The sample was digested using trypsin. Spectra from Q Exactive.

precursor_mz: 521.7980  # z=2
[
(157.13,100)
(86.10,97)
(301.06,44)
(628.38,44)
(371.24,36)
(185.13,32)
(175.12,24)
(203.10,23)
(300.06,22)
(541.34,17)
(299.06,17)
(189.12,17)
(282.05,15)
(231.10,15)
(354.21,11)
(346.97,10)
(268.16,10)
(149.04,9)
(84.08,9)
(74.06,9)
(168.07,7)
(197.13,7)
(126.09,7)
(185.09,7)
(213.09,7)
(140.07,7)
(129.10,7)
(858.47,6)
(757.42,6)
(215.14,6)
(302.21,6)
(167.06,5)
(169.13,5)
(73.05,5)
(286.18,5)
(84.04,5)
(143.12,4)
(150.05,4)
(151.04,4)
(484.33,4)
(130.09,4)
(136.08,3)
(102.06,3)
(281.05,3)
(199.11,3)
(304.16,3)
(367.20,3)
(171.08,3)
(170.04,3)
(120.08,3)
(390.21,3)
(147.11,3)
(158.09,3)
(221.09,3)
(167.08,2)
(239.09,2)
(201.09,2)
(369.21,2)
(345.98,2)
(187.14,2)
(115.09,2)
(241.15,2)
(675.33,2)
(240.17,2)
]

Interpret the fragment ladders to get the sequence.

Neutral precursor mass: 1041.581 Da, from m/z 521.7980 at charge 2+.

Reading the y ions from the C-terminus, with water plus a proton (19.018) as the start:
y1 175.12: +156.10 = R
y3 371.24: +196.12 = tentatively P + V, order unknown
y4 484.33: +113.09 = L/I
y5 541.34: +57.01 = G
y6 628.38: +87.04 = S
y7 757.42: +129.04 = E
y8 858.47: +101.05 = T
Gap between the last y ion and the whole peptide (MH+): 184.12 = tentatively A + L/I, order unknown

b series (read from the N-terminus; start 1.007, a proton):
b2 185.13: +184.12 = tentatively A + L/I, order unknown
b3 286.18: +101.05 = T

Reading, N- to C-terminus: [184.12 Da]TESGL[196.12 Da]R (unresolved stretches are given as masses). L is written for L/I.

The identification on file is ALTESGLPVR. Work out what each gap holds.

AL accounts for the 184.12 gap (calc. 184.121).
PV accounts for the 196.12 gap (calc. 196.121).
Its calculated mass is 1041.582 Da, and the precursor gives 1041.581.

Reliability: 99%
Fragment ions: 74.06 = immonium T; 84.04 = immonium E-H2O; 86.10 = immonium L/I; 102.06 = immonium E; 157.13 = a2; 158.09 = y1-NH3; 169.13 = internal-PV-CO; 175.12 = y1; 185.13 = b2; 187.14 = internal-LT-CO; 197.13 = internal-PV; 203.10 = internal-TE-CO; 213.09 = internal-TE-H2O; 215.14 = internal-LT; 231.10 = internal-TE; 268.16 = b3-H2O; 286.18 = b3; 354.21 = y3-NH3; 371.24 = y3; 484.33 = y4; 541.34 = y5; 628.38 = y6; 757.42 = y7; 858.47 = y8